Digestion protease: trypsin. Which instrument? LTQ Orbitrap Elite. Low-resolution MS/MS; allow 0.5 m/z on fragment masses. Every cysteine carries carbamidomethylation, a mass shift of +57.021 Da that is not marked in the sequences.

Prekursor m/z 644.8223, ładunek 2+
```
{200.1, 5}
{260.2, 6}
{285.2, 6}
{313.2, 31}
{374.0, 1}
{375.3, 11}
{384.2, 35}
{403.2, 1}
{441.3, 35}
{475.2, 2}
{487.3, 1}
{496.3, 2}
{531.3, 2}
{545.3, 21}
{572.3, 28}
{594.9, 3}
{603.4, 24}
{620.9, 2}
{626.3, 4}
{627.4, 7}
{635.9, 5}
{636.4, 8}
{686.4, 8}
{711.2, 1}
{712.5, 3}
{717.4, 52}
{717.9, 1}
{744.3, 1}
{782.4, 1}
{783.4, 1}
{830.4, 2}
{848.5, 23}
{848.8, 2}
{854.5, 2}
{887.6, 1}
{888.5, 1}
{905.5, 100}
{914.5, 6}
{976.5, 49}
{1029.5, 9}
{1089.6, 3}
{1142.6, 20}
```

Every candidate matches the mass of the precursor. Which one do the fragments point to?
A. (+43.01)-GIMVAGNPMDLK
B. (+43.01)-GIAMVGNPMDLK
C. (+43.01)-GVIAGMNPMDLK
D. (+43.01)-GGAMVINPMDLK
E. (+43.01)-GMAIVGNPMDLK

Choice C ((+43.01)-GVIAGMNPMDLK). Looking at matched b and y ions, we get 11 for A, 12 for B, 20 for C, 13 for D and 11 for E.

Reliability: fairly confident
Marked peaks:
ion	m/z
b(2)	200.1
y(2)	260.2
a(3)	285.2
b(3)	313.2
y(3)	375.3
b(4)	384.2
b(5)	441.3
y(10)^2	545.3
b(6)	572.3
y(11)^2	594.9
y(5)	603.4
prec-H2O^2	635.9
b(7)	686.4
y(6)	717.4
b(8)	783.4
y(7)-H2O	830.4
y(7)	848.5
y(8)	905.5
b(9)	914.5
y(9)	976.5
b(10)	1029.5
y(10)	1089.6
b(11)	1142.6